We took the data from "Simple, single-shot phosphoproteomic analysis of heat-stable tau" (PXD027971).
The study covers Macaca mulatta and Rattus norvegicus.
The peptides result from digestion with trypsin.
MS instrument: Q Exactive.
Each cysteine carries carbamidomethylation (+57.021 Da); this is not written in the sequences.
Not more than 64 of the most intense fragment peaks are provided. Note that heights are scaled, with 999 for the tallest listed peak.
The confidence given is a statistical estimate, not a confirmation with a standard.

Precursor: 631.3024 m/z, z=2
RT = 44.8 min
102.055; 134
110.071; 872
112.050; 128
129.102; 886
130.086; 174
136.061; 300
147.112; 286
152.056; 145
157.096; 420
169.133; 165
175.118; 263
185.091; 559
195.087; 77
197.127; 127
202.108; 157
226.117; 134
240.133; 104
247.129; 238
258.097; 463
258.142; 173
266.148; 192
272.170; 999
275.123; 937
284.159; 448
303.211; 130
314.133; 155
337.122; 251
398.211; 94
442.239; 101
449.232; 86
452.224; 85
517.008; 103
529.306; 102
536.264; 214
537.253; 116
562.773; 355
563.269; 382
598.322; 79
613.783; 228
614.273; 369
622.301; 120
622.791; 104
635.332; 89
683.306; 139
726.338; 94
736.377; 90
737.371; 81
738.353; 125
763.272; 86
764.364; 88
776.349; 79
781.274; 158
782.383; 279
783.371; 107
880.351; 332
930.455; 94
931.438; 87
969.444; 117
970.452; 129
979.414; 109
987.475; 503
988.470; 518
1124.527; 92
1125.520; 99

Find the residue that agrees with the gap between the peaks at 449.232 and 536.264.
Gap: 87.032 | Match: serine (S) | Residue mass: 87.032

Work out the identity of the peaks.
275.12 = b2 | 129.10 = y1-18 | 110.07 = Imm-H | 987.48 = y10 | 562.77 = y11^2 | 147.11 = y1 | 247.13 = a2 | 536.26 = y5 | 130.09 = y1-17 | 258.14 = y2-17 | 314.13 = b3-18 | 970.45 = y10-17 | 622.30 = parent-18^2 | 622.79 = parent-17^2 | 726.34 = b7 | 930.46 = y9 | 1124.53 = y11 | 736.38 = y7 | 635.33 = y6 | 449.23 = y4

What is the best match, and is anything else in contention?
HHGGHTVSSSQK
Confidence: fairly confident

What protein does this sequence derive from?
Protein bassoon (Bsn, O88778, Rattus norvegicus), residues 3592 to 3603.